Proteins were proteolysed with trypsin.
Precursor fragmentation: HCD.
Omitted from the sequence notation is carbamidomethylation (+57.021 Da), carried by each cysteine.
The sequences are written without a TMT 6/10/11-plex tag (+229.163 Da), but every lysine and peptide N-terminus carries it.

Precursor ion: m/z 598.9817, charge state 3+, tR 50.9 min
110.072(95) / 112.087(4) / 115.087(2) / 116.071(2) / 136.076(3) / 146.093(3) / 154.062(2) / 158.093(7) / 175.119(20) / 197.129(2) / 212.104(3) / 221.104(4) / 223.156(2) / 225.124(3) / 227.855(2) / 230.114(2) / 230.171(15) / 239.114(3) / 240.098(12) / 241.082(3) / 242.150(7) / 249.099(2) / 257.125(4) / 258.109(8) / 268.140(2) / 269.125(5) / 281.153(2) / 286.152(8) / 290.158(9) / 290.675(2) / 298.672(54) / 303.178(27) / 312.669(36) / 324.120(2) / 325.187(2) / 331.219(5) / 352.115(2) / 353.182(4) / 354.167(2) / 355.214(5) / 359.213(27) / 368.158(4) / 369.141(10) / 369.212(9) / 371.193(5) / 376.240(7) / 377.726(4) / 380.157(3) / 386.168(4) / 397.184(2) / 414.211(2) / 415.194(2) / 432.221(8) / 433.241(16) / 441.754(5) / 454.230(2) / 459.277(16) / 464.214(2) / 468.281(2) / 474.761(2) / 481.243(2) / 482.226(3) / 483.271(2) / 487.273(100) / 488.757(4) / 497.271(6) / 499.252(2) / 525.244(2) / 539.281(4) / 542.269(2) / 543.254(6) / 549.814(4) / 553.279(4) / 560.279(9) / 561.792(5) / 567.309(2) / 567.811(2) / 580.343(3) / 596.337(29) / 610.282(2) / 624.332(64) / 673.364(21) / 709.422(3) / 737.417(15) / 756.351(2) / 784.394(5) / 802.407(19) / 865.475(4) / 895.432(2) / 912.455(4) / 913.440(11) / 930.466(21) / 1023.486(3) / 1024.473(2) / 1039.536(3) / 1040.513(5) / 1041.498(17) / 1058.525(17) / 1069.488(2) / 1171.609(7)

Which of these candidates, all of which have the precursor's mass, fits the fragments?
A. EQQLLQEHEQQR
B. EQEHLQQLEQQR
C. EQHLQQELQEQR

Final answer: C, EQHLQQELQEQR. Matches (b and y ions) = 5 for A, 7 for B and 19 for C.

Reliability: confident
Fragment annotation:
110.072,immonium H
112.087,immonium R-NH3
158.093,y1-NH3
175.119,y1
230.114,int(QE-CO)
230.171,intact tag
240.098,int(QE-H2O)
242.150,int(LQ)
257.125,int(QQ)
258.109,int(QE)
286.152,y2-NH3
303.178,y2
312.669,b3++
331.219,a1
353.182,int(QEL-H2O)
359.213,b1
368.158,int(QQE-H2O)
369.212,b4++
371.193,int(QEL)
386.168,int(QQE)
414.211,y3-H2O
415.194,y3-NH3
432.221,y3
433.241,b5++
459.277,a2
487.273,b2
488.757,b6-NH3++
497.271,b6++
499.252,int(LQQE)
542.269,y4-H2O
543.254,y4-NH3
553.279,b7-NH3++
560.279,y4
561.792,b7++
596.337,a3
624.332,b3
673.364,y5
709.422,a4
737.417,b4
784.394,y6-H2O
802.407,y6
865.475,b5
912.455,y7-H2O
913.440,y7-NH3
930.466,y7
1040.513,y8-H2O
1041.498,y8-NH3
1058.525,y8
1171.609,y9